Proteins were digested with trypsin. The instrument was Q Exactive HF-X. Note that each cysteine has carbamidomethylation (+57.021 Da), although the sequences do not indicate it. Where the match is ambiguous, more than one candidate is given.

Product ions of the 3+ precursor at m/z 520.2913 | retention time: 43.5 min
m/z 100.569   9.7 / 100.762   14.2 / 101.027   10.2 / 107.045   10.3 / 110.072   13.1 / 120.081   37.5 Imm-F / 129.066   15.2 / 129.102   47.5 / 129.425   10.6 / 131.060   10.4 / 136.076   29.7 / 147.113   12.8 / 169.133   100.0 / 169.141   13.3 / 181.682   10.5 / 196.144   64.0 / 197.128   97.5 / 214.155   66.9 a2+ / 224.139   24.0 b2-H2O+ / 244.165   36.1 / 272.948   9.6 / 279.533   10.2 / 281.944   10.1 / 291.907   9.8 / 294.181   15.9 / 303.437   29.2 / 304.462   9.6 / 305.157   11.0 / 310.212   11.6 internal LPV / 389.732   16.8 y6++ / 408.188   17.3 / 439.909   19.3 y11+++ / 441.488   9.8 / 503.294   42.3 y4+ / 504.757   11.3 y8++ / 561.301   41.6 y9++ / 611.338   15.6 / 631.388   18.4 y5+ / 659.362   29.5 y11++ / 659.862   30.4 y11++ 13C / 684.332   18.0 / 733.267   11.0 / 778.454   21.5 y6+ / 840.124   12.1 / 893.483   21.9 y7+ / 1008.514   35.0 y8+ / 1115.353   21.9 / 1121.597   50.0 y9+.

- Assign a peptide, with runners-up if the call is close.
  QLPVLDDFKTQVR 0.99